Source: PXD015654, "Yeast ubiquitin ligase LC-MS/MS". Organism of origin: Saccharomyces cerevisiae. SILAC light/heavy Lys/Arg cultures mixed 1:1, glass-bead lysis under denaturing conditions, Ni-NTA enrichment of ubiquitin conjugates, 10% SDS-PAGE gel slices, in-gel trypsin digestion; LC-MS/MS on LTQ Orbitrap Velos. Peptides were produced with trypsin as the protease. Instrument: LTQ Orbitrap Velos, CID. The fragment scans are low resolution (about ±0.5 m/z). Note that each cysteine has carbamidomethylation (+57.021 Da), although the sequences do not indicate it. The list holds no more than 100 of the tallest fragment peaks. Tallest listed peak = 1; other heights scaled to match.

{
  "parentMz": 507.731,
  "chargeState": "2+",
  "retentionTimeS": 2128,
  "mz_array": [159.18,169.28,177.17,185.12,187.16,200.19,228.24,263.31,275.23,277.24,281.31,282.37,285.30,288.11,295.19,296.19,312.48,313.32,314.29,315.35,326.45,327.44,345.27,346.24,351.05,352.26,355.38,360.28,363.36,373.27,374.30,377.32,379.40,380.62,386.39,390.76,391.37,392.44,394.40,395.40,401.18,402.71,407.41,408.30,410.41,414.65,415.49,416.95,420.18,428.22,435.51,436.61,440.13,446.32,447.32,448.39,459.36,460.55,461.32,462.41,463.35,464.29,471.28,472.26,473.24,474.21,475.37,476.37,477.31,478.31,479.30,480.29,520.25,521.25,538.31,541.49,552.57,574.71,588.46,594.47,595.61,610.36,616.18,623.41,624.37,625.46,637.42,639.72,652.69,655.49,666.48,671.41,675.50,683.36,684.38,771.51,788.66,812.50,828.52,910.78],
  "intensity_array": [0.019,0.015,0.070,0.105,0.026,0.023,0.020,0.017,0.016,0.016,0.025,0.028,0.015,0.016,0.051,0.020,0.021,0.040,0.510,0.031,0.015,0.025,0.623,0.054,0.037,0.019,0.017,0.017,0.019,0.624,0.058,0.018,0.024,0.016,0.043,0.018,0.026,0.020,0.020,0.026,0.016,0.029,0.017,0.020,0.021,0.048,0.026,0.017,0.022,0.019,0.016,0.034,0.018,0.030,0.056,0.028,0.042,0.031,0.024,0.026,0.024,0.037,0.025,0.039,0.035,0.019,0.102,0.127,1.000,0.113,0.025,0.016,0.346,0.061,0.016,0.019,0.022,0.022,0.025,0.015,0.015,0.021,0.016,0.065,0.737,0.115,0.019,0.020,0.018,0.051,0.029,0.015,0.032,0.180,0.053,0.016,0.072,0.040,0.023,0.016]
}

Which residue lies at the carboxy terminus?
Arginine, symbol R.

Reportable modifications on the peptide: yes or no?
Yes. To report: a heavy SILAC label on R8.

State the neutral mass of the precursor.
By the relation M = (m/z − 1.00728) × 2, M is 1013.447 Da.

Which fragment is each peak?
185.12 -> y(1), 314.29 -> y(2), 477.31 -> y(3), 624.37 -> y(4), 828.52 -> y(6), 187.16 -> b(2), 391.37 -> b(4), 459.36 -> y(3)-18, 373.27 -> b(4)-18, 520.25 -> b(5)-18, 683.36 -> b(6)-18, 812.50 -> b(7)-18, 374.30 -> b(4)-18 M+1, 478.31 -> y(3) M+1, 521.25 -> b(5)-18 M+1, 625.46 -> y(4) M+1, 684.38 -> b(6)-18 M+1

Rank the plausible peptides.
1. EGGFFYER(+10) | 0.99

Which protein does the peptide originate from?
Alpha-1,2 mannosyltransferase KTR1 (KTR1, P27810), residues 302 to 309.

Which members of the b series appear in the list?
b2 and b4.